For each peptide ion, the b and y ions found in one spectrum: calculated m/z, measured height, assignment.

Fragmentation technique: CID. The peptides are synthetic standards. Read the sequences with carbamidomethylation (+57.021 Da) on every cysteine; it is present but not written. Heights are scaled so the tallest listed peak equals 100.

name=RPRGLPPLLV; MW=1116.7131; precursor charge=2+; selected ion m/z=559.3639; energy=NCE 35
231.170 [9.2%] <y2+>;
254.161 [23.5%] <b2+>;
290.688 [0.8%] <b5++>;
339.214 [7.1%] <b6++>;
344.254 [2.7%] <y3+>;
387.740 [22.7%] <b7++>;
410.262 [12.2%] <b3+>;
441.307 [4.7%] <y4+>;
444.282 [68.1%] <b8++>;
467.284 [3.5%] <b4+>;
481.313 [2.0%] <y9++>;
500.824 [100.0%] <b9++>;
538.360 [60.7%] <y5+>;
580.368 [14.6%] <b5+>;
651.444 [2.6%] <y6+>;
677.421 [1.8%] <b6+>;
708.465 [1.8%] <y7+>;
774.473 [1.3%] <b7+>;
864.567 [23.6%] <y8+>;
887.557 [13.0%] <b8+>;
961.619 [18.9%] <y9+>;
1000.641 [2.0%] <b9+>
$$$$

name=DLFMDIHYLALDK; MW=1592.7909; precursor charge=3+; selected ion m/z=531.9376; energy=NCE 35
188.116 [0.1%] <y3++>;
229.118 [8.5%] <b2+>;
262.140 [0.1%] <y2+>;
280.176 [0.1%] <y5++>;
375.224 [0.3%] <y3+>;
376.187 [3.1%] <b3+>;
430.237 [0.9%] <y7++>;
436.702 [0.3%] <b7++>;
446.261 [1.0%] <y4+>;
486.779 [4.0%] <y8++>;
507.227 [1.0%] <b4+>;
544.293 [3.7%] <y9++>;
559.345 [0.1%] <y5+>;
609.813 [23.1%] <y10++>;
622.254 [0.8%] <b5+>;
666.836 [0.2%] <b11++>;
683.347 [100.0%] <y11++>;
722.408 [0.1%] <y6+>;
724.350 [0.2%] <b12++>;
735.338 [0.2%] <b6+>;
859.467 [0.3%] <y7+>;
872.397 [0.1%] <b7+>;
972.551 [0.1%] <y8+>;
1035.460 [0.1%] <b8+>;
1087.578 [0.1%] <y9+>;
1218.619 [0.1%] <y10+>;
1219.582 [0.1%] <b10+>
$$$$

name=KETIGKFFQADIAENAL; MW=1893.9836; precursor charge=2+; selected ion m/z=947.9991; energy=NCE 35
317.182 [1.8%] <y3+>;
359.193 [1.0%] <b3+>;
446.225 [1.9%] <y4+>;
472.277 [6.3%] <b4+>;
476.269 [0.4%] <b8++>;
517.262 [3.8%] <y5+>;
529.298 [3.2%] <b5+>;
540.298 [0.7%] <b9++>;
630.346 [7.2%] <y6+>;
633.330 [3.4%] <b11++>;
657.393 [13.9%] <b6+>;
689.872 [5.8%] <b12++>;
712.364 [1.9%] <y13++>;
725.390 [6.5%] <b13++>;
745.373 [2.0%] <y7+>;
768.906 [2.7%] <y14++>;
789.912 [27.9%] <b14++>;
804.461 [11.3%] <b7+>;
816.410 [22.3%] <y8+>;
819.430 [3.1%] <y15++>;
846.933 [21.1%] <b15++>;
882.452 [100.0%] <b16++>;
883.952 [17.5%] <y16++>;
951.530 [2.8%] <b8+>;
1079.588 [20.2%] <b9+>;
1091.537 [5.9%] <y10+>;
1150.625 [18.0%] <b10+>;
1238.605 [3.2%] <y11+>;
1265.652 [30.8%] <b11+>;
1366.700 [2.5%] <y12+>;
1378.737 [28.4%] <b12+>;
1423.722 [12.4%] <y13+>;
1449.774 [14.0%] <b13+>;
1536.806 [1.3%] <y14+>;
1578.816 [10.2%] <b14+>;
1637.853 [2.4%] <y15+>;
1692.859 [0.1%] <b15+>;
1766.896 [1.2%] <y16+>
$$$$

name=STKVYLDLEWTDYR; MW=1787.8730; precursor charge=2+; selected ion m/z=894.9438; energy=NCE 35
317.182 [5.5%] <b3+>;
338.182 [70.9%] <y2+>;
404.216 [0.4%] <b7++>;
416.250 [36.7%] <b4+>;
453.209 [9.4%] <y3+>;
491.735 [1.0%] <y7++>;
525.279 [1.8%] <b9++>;
549.249 [2.0%] <y8++>;
554.257 [20.4%] <y4+>;
579.314 [16.0%] <b5+>;
618.319 [1.2%] <b10++>;
687.322 [1.8%] <y10++>;
692.398 [31.2%] <b6+>;
726.356 [2.4%] <b12++>;
736.856 [1.7%] <y11++>;
740.336 [58.4%] <y5+>;
800.904 [42.1%] <y12++>;
807.425 [34.9%] <b7+>;
851.428 [17.7%] <y13++>;
869.379 [55.6%] <y6+>;
920.509 [16.7%] <b8+>;
982.463 [54.1%] <y7+>;
1049.551 [33.0%] <b9+>;
1097.490 [75.1%] <y8+>;
1210.574 [53.7%] <y9+>;
1235.631 [18.9%] <b10+>;
1336.678 [7.9%] <b11+>;
1373.637 [100.0%] <y10+>;
1451.705 [62.3%] <b12+>;
1472.706 [36.1%] <y11+>;
1600.801 [0.6%] <y12+>;
1614.769 [3.2%] <b13+>
$$$$

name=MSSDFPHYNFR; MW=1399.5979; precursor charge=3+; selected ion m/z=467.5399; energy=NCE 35
175.119 [0.3%] <y1+>;
219.080 [3.6%] <b2+>;
300.150 [0.1%] <y4++>;
306.112 [0.1%] <b3+>;
322.187 [0.2%] <y2+>;
368.680 [2.7%] <y5++>;
401.663 [0.8%] <b7++>;
417.206 [2.1%] <y6++>;
421.139 [2.0%] <b4+>;
436.230 [0.7%] <y3+>;
483.195 [0.1%] <b8++>;
490.741 [10.4%] <y7++>;
540.216 [0.2%] <b9++>;
548.254 [3.5%] <y8++>;
568.207 [0.1%] <b5+>;
591.770 [53.1%] <y9++>;
599.294 [1.1%] <y4+>;
613.750 [0.1%] <b10++>;
635.286 [100.0%] <y10++>;
665.260 [0.1%] <b6+>;
736.353 [0.3%] <y5+>;
802.319 [0.1%] <b7+>;
833.405 [1.4%] <y6+>;
980.474 [0.1%] <y7+>;
1095.501 [0.1%] <y8+>
$$$$